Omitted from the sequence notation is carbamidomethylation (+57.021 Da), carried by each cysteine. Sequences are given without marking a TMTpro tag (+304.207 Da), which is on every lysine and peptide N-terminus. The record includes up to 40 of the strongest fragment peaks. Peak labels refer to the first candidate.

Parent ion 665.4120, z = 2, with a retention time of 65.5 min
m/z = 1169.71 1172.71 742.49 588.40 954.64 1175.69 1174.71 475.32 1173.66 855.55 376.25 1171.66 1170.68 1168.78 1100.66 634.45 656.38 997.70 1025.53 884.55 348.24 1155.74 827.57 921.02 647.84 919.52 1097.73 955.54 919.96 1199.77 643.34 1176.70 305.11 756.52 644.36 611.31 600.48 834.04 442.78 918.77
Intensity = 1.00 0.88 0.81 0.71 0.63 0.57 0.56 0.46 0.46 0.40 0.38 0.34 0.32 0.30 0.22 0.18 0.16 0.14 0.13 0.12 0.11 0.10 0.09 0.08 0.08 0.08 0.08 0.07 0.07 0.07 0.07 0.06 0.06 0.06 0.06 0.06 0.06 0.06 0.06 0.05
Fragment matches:
y(8) 742.49
y(9) +I 855.55
y(10) +V 954.64
b(1) +A 376.25
b(2) +V 475.32
b(3) +I 588.40
b(5) +PA 756.52
b(6) +A 827.57
b(7) +G 884.55
b(8) +L 997.70
b(10) +GT 1155.74
a(1) 348.24
precursor-H2O²⁺ 656.38
y(10) iso1 955.54
Top candidate: AVIPAAGLGTR [secure, 99%]
Chemical formula: C53[13C]7H105N15[15N]2O16
Precursor mass error: -0.5 ppm
Backbone bonds with an ion: 8 of 10

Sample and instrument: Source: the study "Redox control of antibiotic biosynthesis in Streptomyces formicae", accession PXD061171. The sample material stems from Streptomyces formicae. Recorded for this sample: material: whole-cell biomass; medium: SFM agar; time: 5 days growth. The proteins had been digested by trypsin. The instrument in this experiment was Orbitrap Eclipse; ions were fragmented by CID. MS2 resolution: low (0.5 m/z tolerance).